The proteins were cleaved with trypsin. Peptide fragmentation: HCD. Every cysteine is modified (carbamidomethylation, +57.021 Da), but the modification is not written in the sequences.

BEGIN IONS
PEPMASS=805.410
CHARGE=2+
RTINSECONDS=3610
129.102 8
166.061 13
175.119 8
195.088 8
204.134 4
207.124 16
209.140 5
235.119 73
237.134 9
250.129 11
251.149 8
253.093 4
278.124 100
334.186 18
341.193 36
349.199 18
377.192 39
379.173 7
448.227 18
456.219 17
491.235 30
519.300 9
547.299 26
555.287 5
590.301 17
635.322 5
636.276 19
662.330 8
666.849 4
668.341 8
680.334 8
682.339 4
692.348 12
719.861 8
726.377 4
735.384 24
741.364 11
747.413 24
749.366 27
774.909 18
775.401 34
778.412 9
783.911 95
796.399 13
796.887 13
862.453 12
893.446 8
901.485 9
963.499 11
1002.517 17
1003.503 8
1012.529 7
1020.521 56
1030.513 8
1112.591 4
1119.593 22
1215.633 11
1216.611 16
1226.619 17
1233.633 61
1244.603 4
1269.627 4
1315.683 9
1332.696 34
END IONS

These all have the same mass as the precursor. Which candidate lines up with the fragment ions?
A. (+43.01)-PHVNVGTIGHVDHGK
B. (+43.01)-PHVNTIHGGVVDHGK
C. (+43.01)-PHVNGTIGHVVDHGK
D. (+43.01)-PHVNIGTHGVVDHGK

Answer: A

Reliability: very high
Marked peaks: {"b2": 278.124, "y12": 1233.633, "y10": 1020.521, "b3": 377.192, "y3": 341.193, "y13": 1332.696, "b4": 491.235, "y7": 749.366, "y14++": 735.384, "y11": 1119.593, "a3": 349.199, "b5": 590.301, "y10-H2O": 1002.517, "y4": 456.219, "y12-NH3": 1216.611, "p-H2O++": 796.399, "y6": 692.348, "y8": 862.453, "a2": 250.129, "y12-H2O": 1215.633, "y9": 963.499, "int. HV": 237.134, "y13-NH3": 1315.683, "int. GH": 195.088, "y10-NH3": 1003.503, "y1-H2O": 129.102, "int. HV-CO": 209.140, "y5": 555.287, "b12++": 635.322, "y13++": 666.849, "y2": 204.134, "b12": 1269.627, "y14-H2O++": 726.377, "int. DH": 253.093}